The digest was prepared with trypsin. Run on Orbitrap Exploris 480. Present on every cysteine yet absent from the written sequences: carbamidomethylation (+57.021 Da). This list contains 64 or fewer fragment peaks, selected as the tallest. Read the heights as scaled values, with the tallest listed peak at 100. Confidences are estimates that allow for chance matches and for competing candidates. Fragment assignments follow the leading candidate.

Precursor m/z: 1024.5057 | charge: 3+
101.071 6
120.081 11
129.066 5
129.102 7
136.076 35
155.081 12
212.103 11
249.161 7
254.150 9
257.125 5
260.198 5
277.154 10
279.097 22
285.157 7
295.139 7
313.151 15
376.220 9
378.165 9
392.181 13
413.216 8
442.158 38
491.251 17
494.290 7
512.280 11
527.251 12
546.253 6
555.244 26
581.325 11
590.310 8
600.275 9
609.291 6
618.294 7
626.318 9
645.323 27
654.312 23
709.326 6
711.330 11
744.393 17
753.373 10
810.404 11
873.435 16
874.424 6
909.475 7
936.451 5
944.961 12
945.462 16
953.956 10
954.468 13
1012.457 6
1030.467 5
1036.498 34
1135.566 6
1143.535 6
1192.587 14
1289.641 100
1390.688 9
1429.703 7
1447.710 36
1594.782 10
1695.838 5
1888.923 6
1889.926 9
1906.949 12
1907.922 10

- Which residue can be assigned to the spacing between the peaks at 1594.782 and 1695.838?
  The gap amounts to 101.056; the matching residue is threonine (T) at residue mass 101.048.

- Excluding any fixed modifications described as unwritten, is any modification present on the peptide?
  No modifications to list.

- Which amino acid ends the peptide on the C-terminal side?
  Lysine, written K.

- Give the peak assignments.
  imm Q 101.07
imm F 120.08
internal-GA 129.07
y1-H2O 129.10
imm Y 136.08
internal-PG 155.08
internal-PN 212.10
internal-YL-CO 249.16
internal-PGV 254.15
internal-GAQ 257.13
y2 260.20
internal-YL 277.15
b2 279.10
internal-GVGA 285.16
internal-PNT-H2O 295.14
internal-PNT 313.15
internal-DYL 392.18
b3 442.16
internal-DYLV 491.25
a4 527.25
internal-PGVYE 546.25
b4 555.24
y5 581.33
a5 626.32
y11++ 645.32
b5 654.31
y6 744.39
b6 753.37
b7 810.40
y7 873.44
b8 909.48
y17-H2O++ 944.96
y17-H2O++ M+1 945.46
y17++ 953.96
y8 1036.50
y9 1135.57
y10 1192.59
y11 1289.64
y12 1390.69
y13-H2O 1429.70
y13 1447.71
y14 1594.78
y15 1695.84
y17-H2O 1888.92
y17-H2O M+1 1889.93

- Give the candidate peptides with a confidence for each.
  YDYLVVGVGAQPNTFGTPGVYEYSSFLK
Estimated confidence: firm, 99%

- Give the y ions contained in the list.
  y2, y5, y6, y7, y8, y9, y10, y11, y12, y13, y14, y15 and y17.

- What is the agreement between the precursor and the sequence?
  The computed m/z is 1024.5061; the error is therefore -0.4 ppm.